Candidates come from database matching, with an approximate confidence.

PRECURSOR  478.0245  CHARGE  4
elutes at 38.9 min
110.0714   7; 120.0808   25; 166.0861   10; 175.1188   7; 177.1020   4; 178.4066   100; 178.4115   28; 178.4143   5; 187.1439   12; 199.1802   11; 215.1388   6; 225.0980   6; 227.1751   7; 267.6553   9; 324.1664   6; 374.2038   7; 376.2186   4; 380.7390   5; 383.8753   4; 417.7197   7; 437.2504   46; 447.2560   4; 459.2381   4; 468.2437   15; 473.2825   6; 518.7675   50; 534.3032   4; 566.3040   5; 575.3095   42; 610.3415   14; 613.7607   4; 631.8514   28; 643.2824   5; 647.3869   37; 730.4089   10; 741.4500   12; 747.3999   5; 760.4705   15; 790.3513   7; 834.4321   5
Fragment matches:
- y1 +R, 175.1188
- y4 +NAL, 473.2825
- y5 +H, 610.3415
- y6 +H, 747.3999
- y6++, 374.2038
- y7 +S, 834.4321
- y7++, 417.7197
- y8++ +T, 468.2437
- y9++ +T, 518.7675
- y10++ +L, 575.3095
- y10+++, 383.8753
- y11++ +L, 631.8514
- b2 +HS, 225.0980
- b3 +V, 324.1664
- b4 +L, 437.2504
- b5 +P, 534.3032
- b5++, 267.6553
- b6 +L, 647.3869
- b7 +L, 760.4705
- b7++, 380.7390
- y8-H2O++, 459.2381
- y10-H2O++, 566.3040
- int LT-CO, 187.1439
- int LL-CO, 199.1802
- int LT, 215.1388
- int LL, 227.1751
- Imm-H, 110.0714
Suggested sequence: HSVLPLLLTTSHHNALR (0.99)
Mods: none
Formula: C85H141N27O23
Error: -0.2 ppm
Share of listed intensity explained: 63%
Bond coverage: 13 of 16
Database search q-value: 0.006
Species: Homo sapiens

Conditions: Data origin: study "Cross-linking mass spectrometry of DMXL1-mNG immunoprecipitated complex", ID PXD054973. Sample source (organism): Homo sapiens. For digestion, trypsin was used. MS2 spectra: HCD, acquired on Orbitrap Fusion Lumos.